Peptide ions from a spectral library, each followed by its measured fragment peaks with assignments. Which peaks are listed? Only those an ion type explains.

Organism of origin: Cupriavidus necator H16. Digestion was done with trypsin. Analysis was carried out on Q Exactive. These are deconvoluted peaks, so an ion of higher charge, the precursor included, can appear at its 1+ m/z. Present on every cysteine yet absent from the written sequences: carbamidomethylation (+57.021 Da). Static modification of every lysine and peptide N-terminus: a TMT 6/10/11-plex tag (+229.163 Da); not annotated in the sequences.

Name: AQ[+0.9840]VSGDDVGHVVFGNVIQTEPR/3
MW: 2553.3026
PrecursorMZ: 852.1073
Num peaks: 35
101.072 3 Imm-Q
110.072 100 Imm-H
120.082 5 Imm-F
167.094 16 internal-GH-CO
175.120 10 y1
195.089 5 internal-GH
199.146 3 internal-VV
209.141 4 internal-HV-CO
230.172 39 cleaved tag
237.137 3 internal-HV
255.147 8 y2-NH3
272.174 25 y2
273.214 4 a1
294.158 6 internal-VGH
301.209 5 b1
430.253 6 b2
502.266 3 y4
529.320 6 b3
616.350 4 b4
743.409 4 y6
788.401 7 b6
903.429 36 b7
956.521 5 y8
1002.499 13 b8
1013.542 20 y9
1059.520 58 b9
1160.610 31 y10
1168.587 28 a10
1196.582 45 b10
1259.679 39 y11
1267.650 6 a11
1295.647 14 b11
1358.750 16 y12
1394.717 8 b12
1712.851 3 b15
Certainty: 0.99

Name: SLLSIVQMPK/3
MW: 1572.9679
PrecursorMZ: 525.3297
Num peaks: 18
101.072 12 Imm-Q
104.054 8 Imm-M
228.136 9 internal-VQ
230.172 93 cleaved tag
237.170 17 y2++
317.207 10 b1
376.278 70 y1
430.289 15 b2
473.332 100 y2
543.373 19 b3
604.372 10 y3
612.394 30 b4-H2O
630.406 57 b4
715.497 6 a5
725.479 18 b5-H2O
743.490 35 b5
842.557 10 b6
970.616 6 b7
Certainty: 0.99